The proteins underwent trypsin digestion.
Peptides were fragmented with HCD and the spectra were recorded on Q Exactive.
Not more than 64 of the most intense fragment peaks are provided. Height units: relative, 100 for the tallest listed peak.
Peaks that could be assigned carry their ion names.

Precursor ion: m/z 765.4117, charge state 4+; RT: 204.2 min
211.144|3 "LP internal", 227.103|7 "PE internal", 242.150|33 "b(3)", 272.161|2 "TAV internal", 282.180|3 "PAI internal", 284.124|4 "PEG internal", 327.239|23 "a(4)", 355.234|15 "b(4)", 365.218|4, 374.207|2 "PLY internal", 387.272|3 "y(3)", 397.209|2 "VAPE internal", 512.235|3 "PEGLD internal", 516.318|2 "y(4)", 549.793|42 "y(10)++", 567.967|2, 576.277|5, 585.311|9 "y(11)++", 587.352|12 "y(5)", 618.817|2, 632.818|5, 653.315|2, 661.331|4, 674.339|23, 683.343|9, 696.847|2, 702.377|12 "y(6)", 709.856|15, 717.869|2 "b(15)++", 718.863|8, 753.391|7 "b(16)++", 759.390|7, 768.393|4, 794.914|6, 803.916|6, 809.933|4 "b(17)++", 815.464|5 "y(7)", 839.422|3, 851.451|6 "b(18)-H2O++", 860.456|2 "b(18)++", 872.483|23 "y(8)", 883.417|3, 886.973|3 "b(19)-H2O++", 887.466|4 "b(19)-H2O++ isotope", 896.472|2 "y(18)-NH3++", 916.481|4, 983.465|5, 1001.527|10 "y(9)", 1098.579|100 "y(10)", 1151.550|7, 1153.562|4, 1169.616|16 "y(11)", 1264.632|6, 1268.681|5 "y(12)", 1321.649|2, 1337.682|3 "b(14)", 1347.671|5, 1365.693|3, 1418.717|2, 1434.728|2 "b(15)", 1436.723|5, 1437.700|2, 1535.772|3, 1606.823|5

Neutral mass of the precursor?
Computed: 3057.618 Da. Method: (m/z − 1.00728) × 4.

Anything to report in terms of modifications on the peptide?
No.

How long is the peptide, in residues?
The peptide has 31 residues.

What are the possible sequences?
1) AIGLPLYAAEGHGSPAITAVAPEGLDAEVLR (near certain)